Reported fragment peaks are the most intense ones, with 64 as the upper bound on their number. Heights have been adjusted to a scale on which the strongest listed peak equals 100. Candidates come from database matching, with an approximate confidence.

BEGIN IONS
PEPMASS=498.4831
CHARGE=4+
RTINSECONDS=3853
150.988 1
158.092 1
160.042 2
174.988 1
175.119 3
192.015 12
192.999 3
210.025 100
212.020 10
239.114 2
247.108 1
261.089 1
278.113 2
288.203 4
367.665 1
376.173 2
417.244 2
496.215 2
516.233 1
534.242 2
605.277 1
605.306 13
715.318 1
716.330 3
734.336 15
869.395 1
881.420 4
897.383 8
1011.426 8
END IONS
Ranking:
1. THHSAAEYNVFEGMELR (0.99)
Formula: C86H127N25O28S
Error: +1.5 ppm
Explained intensity: 25%
Cleavages seen: 12 of 16
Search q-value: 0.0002
Order taken from the database: T1-H2, S4-A5, F11-E12, G13-M14
Ion assignments:
- 158.092: y1-NH3
- 175.119: y1
- 239.114: b2
- 288.203: y2
- 367.665: b7^2
- 376.173: b3
- 417.244: y3
- 516.233: b5-H2O
- 534.242: b5
- 605.277: b6
- 605.306: y5
- 881.420: y7
- 897.383: b8
- 1011.426: b9

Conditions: Sample conditions: organism: Carassius carassius. The proteins underwent trypsin digestion. Instrument used: Q Exactive.